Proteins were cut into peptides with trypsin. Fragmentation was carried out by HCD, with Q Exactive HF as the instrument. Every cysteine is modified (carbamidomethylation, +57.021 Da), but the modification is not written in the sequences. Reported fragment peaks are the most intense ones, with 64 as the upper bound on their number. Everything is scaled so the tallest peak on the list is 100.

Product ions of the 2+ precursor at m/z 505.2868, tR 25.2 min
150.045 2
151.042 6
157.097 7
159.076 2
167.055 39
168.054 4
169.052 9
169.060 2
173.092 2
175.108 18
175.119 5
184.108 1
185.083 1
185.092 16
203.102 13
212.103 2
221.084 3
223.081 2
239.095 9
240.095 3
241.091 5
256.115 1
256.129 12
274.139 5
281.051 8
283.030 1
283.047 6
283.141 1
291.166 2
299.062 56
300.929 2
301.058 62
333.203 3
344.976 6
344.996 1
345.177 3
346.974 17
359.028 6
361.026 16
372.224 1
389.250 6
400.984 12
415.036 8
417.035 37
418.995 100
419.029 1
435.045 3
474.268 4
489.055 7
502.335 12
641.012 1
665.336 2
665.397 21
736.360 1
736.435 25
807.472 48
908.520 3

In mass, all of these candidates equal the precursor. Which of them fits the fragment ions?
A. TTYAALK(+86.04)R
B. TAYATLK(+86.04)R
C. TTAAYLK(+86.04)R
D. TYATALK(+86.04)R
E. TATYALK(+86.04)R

Which one? C, TTAAYLK(+86.04)R. Matching the b and y ions to the spectrum gives 6 for A, 5 for B, 11 for C, 4 for D and 7 for E.

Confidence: fairly confident, 90%
Explained peaks:
m/z 175.108: a2
m/z 175.119: y1
m/z 185.092: b2-H2O
m/z 203.102: b2
m/z 256.129: b3-H2O
m/z 274.139: b3
m/z 333.203: y4++
m/z 345.177: b4
m/z 372.224: y2-NH3
m/z 389.250: y2
m/z 502.335: y3
m/z 665.397: y4
m/z 736.435: y5
m/z 807.472: y6
m/z 908.520: y7